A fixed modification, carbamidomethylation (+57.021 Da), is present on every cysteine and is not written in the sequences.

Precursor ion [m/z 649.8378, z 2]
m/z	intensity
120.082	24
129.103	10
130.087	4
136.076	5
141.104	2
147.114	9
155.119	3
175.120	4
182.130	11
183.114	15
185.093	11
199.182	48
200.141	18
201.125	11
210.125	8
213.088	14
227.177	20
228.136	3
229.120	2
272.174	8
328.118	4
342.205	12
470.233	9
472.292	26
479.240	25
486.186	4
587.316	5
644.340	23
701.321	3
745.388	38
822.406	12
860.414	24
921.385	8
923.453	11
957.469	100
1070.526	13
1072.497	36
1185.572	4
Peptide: ILDPDTGDSLPR - 99%
Modifications: none
Calculated monoisotopic mass: 1297.6514 Da
Precursor error: +7.4 ppm
Bond coverage: 10 of 11
Observed mass: 1297.661 Da
Stretches of unproven order: S9-L10
Marked peaks:
175.120: y1
183.114: int. SL-H2O
185.093: int. DP-CO
199.182: a2
201.125: int. SL
213.088: int. DP
227.177: b2
229.120: int. LD
272.174: y2
328.118: int. DPD
342.205: b3
470.233: y9-H2O++
472.292: y4
479.240: y9++
486.186: int. PDTGD
587.316: y5
644.340: y6
745.388: y7
860.414: y8
957.469: y9
1072.497: y10
1185.572: y11

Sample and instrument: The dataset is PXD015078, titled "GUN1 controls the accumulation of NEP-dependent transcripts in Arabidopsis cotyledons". Sample species: Arabidopsis thaliana. The sample: strain: Col-0; genotype: wild type; material: seedlings (cotyledons); treatment: lincomycin; time: 6 days after sowing; extract: soluble protein fraction. Protease used: trypsin. The instrument used was Q Exactive.